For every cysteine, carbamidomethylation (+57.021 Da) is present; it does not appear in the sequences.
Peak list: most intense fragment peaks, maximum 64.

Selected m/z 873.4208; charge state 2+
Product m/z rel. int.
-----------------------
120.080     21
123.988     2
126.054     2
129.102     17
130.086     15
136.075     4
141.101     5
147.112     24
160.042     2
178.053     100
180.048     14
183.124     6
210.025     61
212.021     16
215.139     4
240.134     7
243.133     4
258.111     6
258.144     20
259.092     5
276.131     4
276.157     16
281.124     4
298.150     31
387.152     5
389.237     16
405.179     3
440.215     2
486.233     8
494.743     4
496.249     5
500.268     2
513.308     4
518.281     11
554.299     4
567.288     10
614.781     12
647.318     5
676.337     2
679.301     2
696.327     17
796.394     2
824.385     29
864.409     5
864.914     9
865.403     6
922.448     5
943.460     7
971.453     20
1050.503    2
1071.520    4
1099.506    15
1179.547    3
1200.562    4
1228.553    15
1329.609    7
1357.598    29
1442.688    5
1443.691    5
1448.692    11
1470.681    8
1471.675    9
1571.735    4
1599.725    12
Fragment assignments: 120.080 = imm. F; 129.102 = y1-H2O; 130.086 = y1-NH3; 147.112 = y1; 183.124 = b1; 215.139 = internal-EL-CO; 243.133 = internal-EL; 258.144 = y2-H2O; 259.092 = internal-EE; 276.131 = internal-QF; 276.157 = y2; 281.124 = b2-NH3; 298.150 = b2; 387.152 = internal-QEE; 389.237 = y3; 486.233 = b8++; 496.249 = b4; 500.268 = y4-H2O; 518.281 = y4; 567.288 = b5; 614.781 = b10++; 647.318 = y5; 679.301 = b11++; 696.327 = b6; 796.394 = a7; 824.385 = b7; 864.409 = prec-H2O++; 864.914 = prec-NH3++; 922.448 = y7; 943.460 = a8; 971.453 = b8; 1050.503 = y8; 1071.520 = a9; 1099.506 = b9; 1179.547 = y9; 1200.562 = a10; 1228.553 = b10; 1329.609 = a11; 1357.598 = b11; 1442.688 = a12; 1443.691 = a12 13C; 1448.692 = y12; 1470.681 = b12; 1471.675 = b12 13C; 1571.735 = a13; 1599.725 = b13
Rank 1: [Delta:H(2)C(2)]-RDPTAEQFQEELEK
Confidence in the match: 0.75
Other candidates: another sequence or form (prob. 0.25)
Neutral mass: 1744.827 Da

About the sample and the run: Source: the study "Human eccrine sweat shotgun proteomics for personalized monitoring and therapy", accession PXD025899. The biological material was derived from Homo sapiens. Sample conditions: run type: pooled QC. The proteins had been digested by trypsin. Precursors were fragmented using HCD; instrument: Q Exactive Plus.